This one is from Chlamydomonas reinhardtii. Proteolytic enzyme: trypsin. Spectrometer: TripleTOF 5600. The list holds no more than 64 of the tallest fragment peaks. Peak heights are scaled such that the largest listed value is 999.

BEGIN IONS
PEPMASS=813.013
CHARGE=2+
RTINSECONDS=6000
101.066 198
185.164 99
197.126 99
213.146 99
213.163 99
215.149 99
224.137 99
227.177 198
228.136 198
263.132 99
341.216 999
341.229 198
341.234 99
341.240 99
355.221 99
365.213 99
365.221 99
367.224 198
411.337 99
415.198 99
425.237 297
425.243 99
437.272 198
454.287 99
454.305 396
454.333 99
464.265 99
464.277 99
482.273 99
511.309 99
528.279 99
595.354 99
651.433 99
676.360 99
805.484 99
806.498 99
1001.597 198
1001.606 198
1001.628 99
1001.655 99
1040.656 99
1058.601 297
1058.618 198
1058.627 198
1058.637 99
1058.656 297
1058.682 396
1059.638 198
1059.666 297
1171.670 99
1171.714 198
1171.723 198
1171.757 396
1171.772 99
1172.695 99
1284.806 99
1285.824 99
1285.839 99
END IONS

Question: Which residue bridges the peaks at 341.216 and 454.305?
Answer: Gap of 113.089 observed, consistent with residue mass 113.084 for leucine or isoleucine (L/I).

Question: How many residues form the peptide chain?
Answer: 15 residues long.

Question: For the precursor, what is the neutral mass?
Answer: Mass (neutral) 1624.011 Da, computed as (m/z − 1.00728) × 2.

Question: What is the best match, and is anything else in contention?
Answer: IVQIIGPVLDIVFAK (prob. 99%)

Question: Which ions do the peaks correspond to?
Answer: a2 at 185.164, b2 at 213.163, b3 at 341.216, y3 at 365.221, internal PVLD at 425.243, b4-NH3 at 437.272, b4 at 454.305, y7 at 805.484, y9 at 1001.606, y10 at 1058.627, y11 at 1171.714, y12 at 1284.806

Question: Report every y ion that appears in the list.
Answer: y3, y7, y9, y10, y11 and y12.

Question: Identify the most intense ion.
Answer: The signal at m/z 341.216 is annotated b3: the first 3 residues (IVQ), charge 1+.

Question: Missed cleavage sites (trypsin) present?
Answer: The peptide contains none.